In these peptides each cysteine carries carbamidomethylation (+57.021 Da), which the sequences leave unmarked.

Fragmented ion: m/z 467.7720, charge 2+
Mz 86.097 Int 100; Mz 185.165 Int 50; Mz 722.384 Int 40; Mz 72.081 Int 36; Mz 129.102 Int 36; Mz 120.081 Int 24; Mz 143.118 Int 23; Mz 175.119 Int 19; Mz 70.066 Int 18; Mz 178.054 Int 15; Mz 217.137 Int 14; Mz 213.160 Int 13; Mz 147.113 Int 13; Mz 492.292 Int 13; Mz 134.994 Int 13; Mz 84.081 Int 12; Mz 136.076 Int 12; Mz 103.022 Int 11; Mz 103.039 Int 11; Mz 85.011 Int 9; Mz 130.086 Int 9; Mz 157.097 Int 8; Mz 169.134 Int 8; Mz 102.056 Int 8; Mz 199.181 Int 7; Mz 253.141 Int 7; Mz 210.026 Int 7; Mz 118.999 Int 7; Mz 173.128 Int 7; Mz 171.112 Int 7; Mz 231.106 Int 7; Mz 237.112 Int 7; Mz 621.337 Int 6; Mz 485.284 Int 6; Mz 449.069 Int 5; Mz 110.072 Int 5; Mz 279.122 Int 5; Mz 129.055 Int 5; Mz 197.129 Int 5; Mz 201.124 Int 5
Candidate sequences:
- VITEFLGR (confidence 0.99)
Modifications: none
Formula: C43H71N11O12
Calculated monoisotopic mass: 933.5284 Da
Error: +1.2 ppm
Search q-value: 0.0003
Observed mass: 933.529 Da
Stretches of unproven order: V1-I2, F5-G7
Annotated peaks:
imm. V 72.08
imm. L/I 86.10
imm. E 102.06
imm. F 120.08
int(LG-28) 143.12
int(LG) 171.11
y1 175.12
a2 185.17
b2 213.16
y4 492.29
y5 621.34
y6 722.38

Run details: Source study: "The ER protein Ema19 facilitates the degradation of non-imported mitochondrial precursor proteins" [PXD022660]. The study's record names Chlamydomonas reinhardtii and Saccharomyces cerevisiae. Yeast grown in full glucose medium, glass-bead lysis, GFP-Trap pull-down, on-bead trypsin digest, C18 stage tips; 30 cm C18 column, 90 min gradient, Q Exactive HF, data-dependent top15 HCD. Recorded for this sample: material: cell lysate; medium: full medium with 2% glucose; extract: GFP-Trap co-immunoprecipitation, on-bead tryptic digest. Proteins were subjected to digestion with trypsin. Instrument | Q Exactive HF. Fragments with a clear isotope pattern were recalculated as singly charged ions.